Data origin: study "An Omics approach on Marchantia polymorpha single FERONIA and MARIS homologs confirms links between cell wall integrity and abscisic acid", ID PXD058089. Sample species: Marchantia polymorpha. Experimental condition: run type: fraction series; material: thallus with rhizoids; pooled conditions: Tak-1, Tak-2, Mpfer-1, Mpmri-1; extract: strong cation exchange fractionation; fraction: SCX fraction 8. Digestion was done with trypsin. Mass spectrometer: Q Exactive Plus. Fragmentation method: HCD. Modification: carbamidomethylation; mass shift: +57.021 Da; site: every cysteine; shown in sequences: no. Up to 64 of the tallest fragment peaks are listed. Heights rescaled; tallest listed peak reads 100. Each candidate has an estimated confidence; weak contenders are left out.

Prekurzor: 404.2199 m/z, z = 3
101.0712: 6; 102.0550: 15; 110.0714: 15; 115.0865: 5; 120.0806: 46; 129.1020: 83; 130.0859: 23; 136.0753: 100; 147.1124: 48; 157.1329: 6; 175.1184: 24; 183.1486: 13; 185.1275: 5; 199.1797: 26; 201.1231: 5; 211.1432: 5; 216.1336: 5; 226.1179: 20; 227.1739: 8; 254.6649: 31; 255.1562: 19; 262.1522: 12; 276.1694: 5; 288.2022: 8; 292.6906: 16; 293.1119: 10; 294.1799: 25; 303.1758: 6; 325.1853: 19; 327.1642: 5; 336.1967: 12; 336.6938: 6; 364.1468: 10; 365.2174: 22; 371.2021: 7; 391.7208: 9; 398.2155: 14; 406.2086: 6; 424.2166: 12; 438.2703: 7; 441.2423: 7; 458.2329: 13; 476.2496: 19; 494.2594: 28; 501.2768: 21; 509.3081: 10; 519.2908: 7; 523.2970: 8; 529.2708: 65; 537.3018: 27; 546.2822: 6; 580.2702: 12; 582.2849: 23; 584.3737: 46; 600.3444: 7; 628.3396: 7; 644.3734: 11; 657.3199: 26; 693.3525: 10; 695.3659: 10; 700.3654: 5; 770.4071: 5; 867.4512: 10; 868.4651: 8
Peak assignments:
136.0753,immonium Y
129.1020,y1-H2O
147.1124,y1
120.0806,immonium F
494.2594,y4
537.3018,b5-NH3
657.3199,y5
294.1799,y2
130.0859,y1-NH3
365.2174,y3
476.2496,y4-H2O
102.0550,immonium E
398.2155,precursor-H2O^3
424.2166,b4-NH3
867.4512,y7
364.1468,internal YEA
441.2423,b4
101.0712,a1
327.1642,b3-NH3
770.4071,y6
276.1694,y2-H2O
700.3654,b6-NH3
What it could be:
* QSKPIYEAFK [0.99]
Modified residues: none | Calculated mass: 1209.6394 Da | Mass error: -1.2 ppm | Bonds covered: 7 of 9 | From protein: oligopeptidase A (AXG93_4079s1310, A0A176VT97) | Species: Marchantia polymorpha | Stretches of unproven order: Q1-K3